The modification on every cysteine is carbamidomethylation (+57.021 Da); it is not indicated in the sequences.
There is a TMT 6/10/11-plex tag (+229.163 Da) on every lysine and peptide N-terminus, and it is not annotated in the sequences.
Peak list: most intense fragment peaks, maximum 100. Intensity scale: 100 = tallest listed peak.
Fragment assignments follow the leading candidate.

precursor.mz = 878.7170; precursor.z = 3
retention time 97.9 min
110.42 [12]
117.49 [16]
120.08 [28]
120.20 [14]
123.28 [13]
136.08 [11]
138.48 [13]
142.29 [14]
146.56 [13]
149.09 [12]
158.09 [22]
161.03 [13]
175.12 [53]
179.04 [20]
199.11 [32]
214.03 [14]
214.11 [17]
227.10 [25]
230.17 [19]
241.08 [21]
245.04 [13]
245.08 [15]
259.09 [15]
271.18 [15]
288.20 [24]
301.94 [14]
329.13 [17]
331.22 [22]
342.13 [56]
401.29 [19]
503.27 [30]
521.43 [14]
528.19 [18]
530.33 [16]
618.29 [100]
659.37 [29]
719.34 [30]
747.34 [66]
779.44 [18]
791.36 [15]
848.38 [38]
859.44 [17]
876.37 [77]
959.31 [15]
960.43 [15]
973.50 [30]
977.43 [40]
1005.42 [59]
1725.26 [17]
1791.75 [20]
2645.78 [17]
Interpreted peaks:
175.12,y1
288.20,y2
401.29,y3
530.33,y4
659.37,y5
859.44,y7
973.50,y8
331.22,b1
503.27,b3
618.29,b4
747.34,b5
876.37,b6
1005.42,b7
158.09,y1-17
271.18,y2-17
719.34,a5
848.38,a6
977.43,a7
199.11,internal EP-28
227.10,internal EP
241.08,internal EE-18
245.08,internal DE
259.09,internal EE
342.13,internal PED
528.19,internal PEDAD
230.17,intact tag
Proposed peptides: {"TGDDEEEPEDADENAEEELLR": "99%"}
PTMs: only the fixed ones; Elemental formula: C103[13C]4H165N26[15N]O50; Cleavages seen: 13 of 20; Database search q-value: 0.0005; Protein: Putative GTP-binding protein 6 (GTPBP6, O43824); Residues: 66-86; Species: Homo sapiens; Residues the ladder does not order: G2-D3, P8-E13, A15-E16

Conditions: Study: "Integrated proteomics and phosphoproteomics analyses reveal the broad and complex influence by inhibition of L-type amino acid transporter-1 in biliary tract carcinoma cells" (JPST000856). Sample species: Homo sapiens. Conditions of this sample: strain: KKU-055; material: biliary tract cancer cells; extract: whole proteome. Protease used: trypsin. Instrument | Q Exactive.